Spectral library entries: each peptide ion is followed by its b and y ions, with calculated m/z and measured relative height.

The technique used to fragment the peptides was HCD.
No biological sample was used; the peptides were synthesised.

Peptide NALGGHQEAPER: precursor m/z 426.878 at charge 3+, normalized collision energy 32
175.119 31 y1
186.087 31 b2
201.111 6 y3^2
236.629 1 y4^2
299.171 8 b3
304.162 3 y2
401.214 53 y3
404.191 1 b8^2
433.709 59 y7^2
462.220 19 y8^2
472.251 56 y4
490.731 100 y9^2
547.273 43 y10^2
552.757 3 b11^2
582.791 10 y11^2
601.294 64 y5
729.353 77 y6
866.411 3 y7
923.433 3 y8
980.454 8 y9

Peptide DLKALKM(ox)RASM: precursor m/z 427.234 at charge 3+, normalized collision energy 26
150.058 10 y1
229.118 8 b2
237.090 3 y2
370.183 7 y6^2
426.725 5 y7^2
428.250 7 b4
462.244 36 y8^2
464.229 2 y4
526.291 100 y9^2
541.334 7 b5
565.821 12 b10^2
582.833 6 y10^2
611.264 15 y5
739.359 4 y6

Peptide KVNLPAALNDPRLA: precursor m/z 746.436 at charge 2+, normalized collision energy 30
228.171 3 b2
342.214 3 b3
455.298 11 b4
456.293 100 y4
519.291 3 y10^2
552.350 1 b5
623.388 1 b6
645.370 1 b12^2
685.363 2 y6
694.425 2 b7
798.447 2 y7
807.509 2 b8
869.484 2 y8
921.552 1 b9
940.521 2 y9
1036.579 24 b10
1037.574 46 y10
1150.658 3 y11
1264.701 8 y12

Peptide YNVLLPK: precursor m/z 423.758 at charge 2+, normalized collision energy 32
147.113 11 y1
244.166 100 y2
278.114 33 b2
357.250 22 y3
377.182 8 b3
470.334 11 y4
490.266 1 b4
569.402 16 y5
603.350 1 b5
683.445 15 y6

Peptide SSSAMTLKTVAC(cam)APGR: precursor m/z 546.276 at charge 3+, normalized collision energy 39
165.100 9 y3^2
175.071 28 b2
175.119 66 y1
232.140 6 y2
329.193 46 y3
400.230 29 y4
480.258 15 y9^2
536.800 8 y10^2
560.261 47 y5
587.324 14 y11^2
619.299 6 b12^2
631.298 70 y6
688.363 9 y13^2
730.366 48 y7
731.879 7 y14^2
775.395 9 y15^2
831.414 100 y8
959.509 46 y9
1173.641 10 y11

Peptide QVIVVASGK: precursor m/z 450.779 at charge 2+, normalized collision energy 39
147.113 34 y1
204.134 59 y2
228.134 15 b2
291.166 100 y3
341.218 4 b3
362.203 90 y4
461.272 71 y5
560.340 43 y6
673.424 25 y7
772.493 1 y8